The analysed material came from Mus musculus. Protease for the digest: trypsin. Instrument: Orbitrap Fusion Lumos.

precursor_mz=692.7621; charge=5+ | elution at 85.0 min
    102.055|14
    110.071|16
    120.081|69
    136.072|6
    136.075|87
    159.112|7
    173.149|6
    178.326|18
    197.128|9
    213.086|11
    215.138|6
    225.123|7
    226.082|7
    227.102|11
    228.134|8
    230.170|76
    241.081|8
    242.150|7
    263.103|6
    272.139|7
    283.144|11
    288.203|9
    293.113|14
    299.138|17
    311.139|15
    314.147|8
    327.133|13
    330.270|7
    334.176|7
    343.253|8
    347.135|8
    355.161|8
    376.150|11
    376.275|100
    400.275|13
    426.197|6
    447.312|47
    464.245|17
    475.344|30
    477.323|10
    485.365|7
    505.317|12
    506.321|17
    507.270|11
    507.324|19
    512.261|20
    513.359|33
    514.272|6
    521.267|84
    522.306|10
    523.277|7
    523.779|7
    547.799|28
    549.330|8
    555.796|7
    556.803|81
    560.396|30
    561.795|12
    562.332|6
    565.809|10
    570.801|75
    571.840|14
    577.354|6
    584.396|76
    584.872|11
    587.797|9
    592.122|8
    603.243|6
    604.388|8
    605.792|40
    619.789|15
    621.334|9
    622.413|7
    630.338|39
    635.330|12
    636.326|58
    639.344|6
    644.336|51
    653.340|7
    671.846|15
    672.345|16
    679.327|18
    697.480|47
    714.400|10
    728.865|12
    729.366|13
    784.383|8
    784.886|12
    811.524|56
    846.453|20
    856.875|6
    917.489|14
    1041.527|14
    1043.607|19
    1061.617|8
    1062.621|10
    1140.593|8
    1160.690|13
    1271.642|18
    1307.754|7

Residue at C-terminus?
Lysine (K).

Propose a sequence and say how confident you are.
[+229.1629]-LGLALNYSVFYYEIQNAPEQAC[+45.9877]HLAK[+229.1629]
Confidence: confident
Runners-up: -

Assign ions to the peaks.
376.275 is y1, 447.312 is y2, 560.396 is y3, 846.453 is y5, 917.489 is y6, 523.277 is y7^2, 587.797 is y8^2, 1271.642 is y9, 636.326 is y9^2, 671.846 is y10^2, 728.865 is y11^2, 343.253 is b1, 400.275 is b2, 513.359 is b3, 584.396 is b4, 697.480 is b5, 811.524 is b6, 1061.617 is b8, 1160.690 is b9, 1307.754 is b10, 784.383 is y12-NH3^2, 1043.607 is b8-H2O, 485.365 is a3, 227.102 is PE internal, 228.134 is LN internal, 242.150 is IQ internal, 283.144 is FY-CO internal, 293.113 is YE internal, 299.138 is YY-CO internal, 311.139 is FY internal, 314.147 is QNA internal, 327.133 is YY internal, 334.176 is SVF internal, 355.161 is PEQ internal, 426.197 is APEQ internal, 603.243 is FYYE internal, 102.055 is imm E, 110.071 is imm H, 120.081 is imm F, 136.075 is imm Y, 230.170 is whole tag, 523.779 is y7^2 iso1, 672.345 is y10^2 iso1, 729.366 is y11^2 iso1, 784.886 is y12-NH3^2 iso1, 1062.621 is b8 iso1

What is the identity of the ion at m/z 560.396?
Peak m/z 560.396 -> y3: the last 3 residues (LAK), charge 1+.

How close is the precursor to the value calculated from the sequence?
The calculated m/z equals 692.7627; accordingly, the error equals -0.9 ppm.

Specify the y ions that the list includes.
y1, y2, y3, y5, y6, y7, y8, y9, y10 and y11.